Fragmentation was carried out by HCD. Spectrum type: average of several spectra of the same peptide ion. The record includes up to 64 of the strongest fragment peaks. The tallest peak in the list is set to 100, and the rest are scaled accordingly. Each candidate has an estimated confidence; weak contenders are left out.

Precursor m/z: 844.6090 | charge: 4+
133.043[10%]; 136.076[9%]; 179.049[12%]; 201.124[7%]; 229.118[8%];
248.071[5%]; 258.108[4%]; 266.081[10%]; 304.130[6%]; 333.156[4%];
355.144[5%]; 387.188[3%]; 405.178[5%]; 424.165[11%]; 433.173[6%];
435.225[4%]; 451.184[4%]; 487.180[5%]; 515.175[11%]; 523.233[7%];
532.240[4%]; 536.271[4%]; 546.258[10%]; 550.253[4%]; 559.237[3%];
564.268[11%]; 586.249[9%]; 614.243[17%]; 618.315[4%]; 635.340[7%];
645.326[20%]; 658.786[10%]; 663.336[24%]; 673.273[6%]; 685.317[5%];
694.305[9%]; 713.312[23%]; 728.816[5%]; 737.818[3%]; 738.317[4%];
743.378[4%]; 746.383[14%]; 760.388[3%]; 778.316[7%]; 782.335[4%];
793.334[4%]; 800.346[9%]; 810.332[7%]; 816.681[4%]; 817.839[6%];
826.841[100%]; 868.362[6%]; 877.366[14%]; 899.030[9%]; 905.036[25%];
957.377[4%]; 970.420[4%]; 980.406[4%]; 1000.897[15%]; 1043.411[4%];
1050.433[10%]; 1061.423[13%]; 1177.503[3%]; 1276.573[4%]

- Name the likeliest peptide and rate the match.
  VEGTYLPPC(+57.02)C(+57.02)VVSC(+57.02)TPPSC(+57.02)C(+57.02)QLHHAQASC(+57.02) (confidence 99%)

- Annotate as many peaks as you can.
  826.841	y14²⁺
905.036	y23³⁺
663.336	b6
713.312	PPC(+57.02)C(+57.02)VV internal
645.326	b6-H2O
614.243	PPC(+57.02)C(+57.02)V internal
1000.897	y17²⁺
877.366	y15²⁺
179.049	y1
515.175	PPC(+57.02)C(+57.02) internal
133.043	imm(C(cam))
266.081	y2
1050.433	y18²⁺
136.076	imm(Y)
229.118	b2
778.316	y13²⁺
810.332	y7
635.340	a6
201.124	a2
673.273	y6
817.839	y14-H2O²⁺
868.362	y15-H2O²⁺
248.071	y2-H2O
355.144	PPC(+57.02) internal
957.377	y16²⁺
435.225	GTYL internal
451.184	EGTY internal
550.253	b5
1276.573	b11
532.240	b5-H2O
760.388	b7
1177.503	b10
387.188	b4

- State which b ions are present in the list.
  b2, b4, b5, b6, b7, b10 and b11.

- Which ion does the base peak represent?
  mz=826.841; ion=y14²⁺; description=the last 14 residues (PPSCCQLHHAQASC), charge 2+

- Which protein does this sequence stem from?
  Keratin-associated protein 1-5 (KRTAP1-5, Q9BYS1), residues 125 to 153.

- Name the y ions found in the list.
  y1, y2, y6, y7, y13, y14, y15, y16, y17, y18 and y23.